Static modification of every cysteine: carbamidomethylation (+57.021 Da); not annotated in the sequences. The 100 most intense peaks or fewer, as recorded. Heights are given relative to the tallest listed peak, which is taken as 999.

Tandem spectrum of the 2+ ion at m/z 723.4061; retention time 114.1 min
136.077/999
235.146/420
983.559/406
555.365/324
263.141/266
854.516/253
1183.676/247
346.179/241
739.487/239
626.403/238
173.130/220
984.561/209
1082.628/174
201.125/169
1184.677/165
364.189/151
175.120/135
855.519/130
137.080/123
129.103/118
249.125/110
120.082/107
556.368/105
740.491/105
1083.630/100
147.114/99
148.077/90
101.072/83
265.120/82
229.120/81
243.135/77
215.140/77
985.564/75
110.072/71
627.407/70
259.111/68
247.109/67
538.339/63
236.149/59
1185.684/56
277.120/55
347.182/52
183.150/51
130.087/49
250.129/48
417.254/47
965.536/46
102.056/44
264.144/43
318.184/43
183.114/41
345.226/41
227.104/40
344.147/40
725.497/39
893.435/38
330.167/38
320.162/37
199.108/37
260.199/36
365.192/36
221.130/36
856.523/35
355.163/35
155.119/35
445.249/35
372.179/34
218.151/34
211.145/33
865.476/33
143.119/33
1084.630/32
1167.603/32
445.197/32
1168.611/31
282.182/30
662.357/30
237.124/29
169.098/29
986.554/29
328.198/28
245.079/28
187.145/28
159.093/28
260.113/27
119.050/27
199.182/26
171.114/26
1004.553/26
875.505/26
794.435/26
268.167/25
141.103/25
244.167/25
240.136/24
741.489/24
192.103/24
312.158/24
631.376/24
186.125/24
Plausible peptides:
- VYTVEDLAPIGIR (confidence 99%)
Mods: none; Chemical formula: C66H108N16O20; Calculated mass: 1444.7926 Da; Mass error: +3.5 ppm; Explained intensity: 77%; Backbone bonds with an ion: 9 of 12; From protein: Uncharacterized protein (CUB1, Q5APB5); Residues the ladder does not order: V1-Y2, P9-I10, G11-I12
Fragment ions:
mz,ion
102.056,imm E
136.077,imm Y
137.080,imm Y 13C
141.103,int. AP-CO
143.119,int. IG-CO
169.098,int. AP
171.114,int. IG
173.130,int. TV-CO
175.120,y1
183.114,int. TV-H2O
183.150,int. PI-CO
201.125,int. TV
211.145,int. PI
229.120,int. VE
235.146,a2
236.149,a2 13C
237.124,int. YT-CO
245.079,int. ED
247.109,int. YT-H2O
263.141,b2
264.144,b2 13C
265.120,int. YT
268.167,int. PIG
282.182,int. LAP
312.158,int. TVE-H2O
328.198,y3-NH3
330.167,int. TVE
344.147,int. VED
345.226,y3
346.179,b3-H2O
347.182,b3-H2O 13C
364.189,b3
365.192,b3 13C
445.197,int. TVED
445.249,b4-H2O
538.339,y5-NH3
555.365,y5
556.368,y5 13C
626.403,y6
627.407,y6 13C
739.487,y7
740.491,y7 13C
741.489,y7 13C2
854.516,y8
855.519,y8 13C
856.523,y8 13C2
983.559,y9
984.561,y9 13C
985.564,y9 13C2
1082.628,y10
1083.630,y10 13C
1084.630,y10 13C2
1183.676,y11
1184.677,y11 13C
1185.684,y11 13C2

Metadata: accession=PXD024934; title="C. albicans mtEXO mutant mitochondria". Taxon: Candida albicans. Sample conditions: material: isolated mitochondria; extract: FASP trypsin digest. The proteins had been digested by trypsin. Peptides were fragmented with HCD and the spectra were recorded on LTQ Orbitrap Elite.